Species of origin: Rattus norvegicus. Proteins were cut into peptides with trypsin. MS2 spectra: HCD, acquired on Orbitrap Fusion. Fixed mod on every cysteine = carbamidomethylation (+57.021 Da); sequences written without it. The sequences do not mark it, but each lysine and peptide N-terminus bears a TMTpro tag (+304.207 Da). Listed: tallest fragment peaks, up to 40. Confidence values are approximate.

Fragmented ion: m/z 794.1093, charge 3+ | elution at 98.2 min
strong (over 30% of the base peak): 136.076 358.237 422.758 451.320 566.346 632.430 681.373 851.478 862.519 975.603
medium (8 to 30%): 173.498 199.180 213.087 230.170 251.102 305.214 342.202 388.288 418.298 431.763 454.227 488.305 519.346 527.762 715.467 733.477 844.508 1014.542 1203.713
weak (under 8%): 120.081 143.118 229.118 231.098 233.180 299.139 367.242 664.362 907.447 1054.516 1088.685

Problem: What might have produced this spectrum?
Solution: {"LTLTELIDYYGIDDK": "99%"}

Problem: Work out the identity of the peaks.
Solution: y1 (451.320) | y2 (566.346) | y3 (681.373) | y5 (851.478) | y6 (1014.542) | b1 (418.298) | b2 (519.346) | b3 (632.430) | b4 (733.477) | b5 (862.519) | b6 (975.603) | b7 (1088.685) | b8 (1203.713) | b4-18 (715.467) | b5-18 (844.508) | internal TE-18 (213.087) | internal ID (229.118) | internal TE (231.098) | internal LID (342.202) | Imm-Y (136.076) | whole tag (305.214)

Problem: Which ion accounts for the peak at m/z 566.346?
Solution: The peak at m/z 566.346 is the ion y2, which here means the last 2 residues (DK), charge 1+.

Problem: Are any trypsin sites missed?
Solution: Missed sites: 0.

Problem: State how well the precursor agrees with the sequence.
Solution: Since the calculated m/z is 794.1096, the error works out to -0.4 ppm.

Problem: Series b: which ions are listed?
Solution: b1, b2, b3, b4, b5, b6, b7 and b8.